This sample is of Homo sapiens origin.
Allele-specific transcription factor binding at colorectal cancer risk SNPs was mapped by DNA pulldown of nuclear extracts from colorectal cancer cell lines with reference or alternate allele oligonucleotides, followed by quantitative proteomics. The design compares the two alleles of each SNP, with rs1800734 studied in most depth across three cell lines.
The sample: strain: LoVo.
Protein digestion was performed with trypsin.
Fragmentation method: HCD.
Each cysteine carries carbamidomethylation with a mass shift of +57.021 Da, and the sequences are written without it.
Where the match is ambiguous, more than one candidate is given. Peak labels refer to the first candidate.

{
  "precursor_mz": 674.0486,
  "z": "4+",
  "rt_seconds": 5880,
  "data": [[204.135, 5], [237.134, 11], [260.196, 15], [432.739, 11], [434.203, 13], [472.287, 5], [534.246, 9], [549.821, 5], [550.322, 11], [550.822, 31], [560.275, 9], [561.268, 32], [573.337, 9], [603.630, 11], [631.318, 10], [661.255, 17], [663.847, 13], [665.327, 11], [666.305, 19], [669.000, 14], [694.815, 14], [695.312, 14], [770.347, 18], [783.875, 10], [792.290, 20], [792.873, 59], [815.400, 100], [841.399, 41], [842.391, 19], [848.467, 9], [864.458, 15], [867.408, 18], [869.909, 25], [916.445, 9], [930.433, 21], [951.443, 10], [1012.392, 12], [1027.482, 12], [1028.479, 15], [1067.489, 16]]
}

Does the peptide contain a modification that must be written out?
No reportable modification.

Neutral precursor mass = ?
Neutral mass: 2692.165 Da; formula: (m/z − 1.00728) × 4.

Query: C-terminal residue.
Residue: arginine (R).

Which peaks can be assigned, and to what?
m/z 815.400: y8
m/z 792.873: y15++
m/z 841.399: y16++
m/z 561.268: y16+++
m/z 869.909: y17++
m/z 930.433: y9
m/z 792.290: b7
m/z 666.305: y12++
m/z 661.255: b6
m/z 1067.489: y10
m/z 695.312: y13++ isotope
m/z 694.815: y13++
m/z 1012.392: b9
m/z 631.318: y6
m/z 783.875: y15-H2O++
m/z 951.443: y18++
m/z 560.275: y5
m/z 534.246: y10++

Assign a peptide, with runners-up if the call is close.
NDKDGMMYGPPVGTYHDPSAQEAGR
Posterior probability: 0.99

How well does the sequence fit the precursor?
The m/z should be 674.0484 in theory, so the error is +0.3 ppm.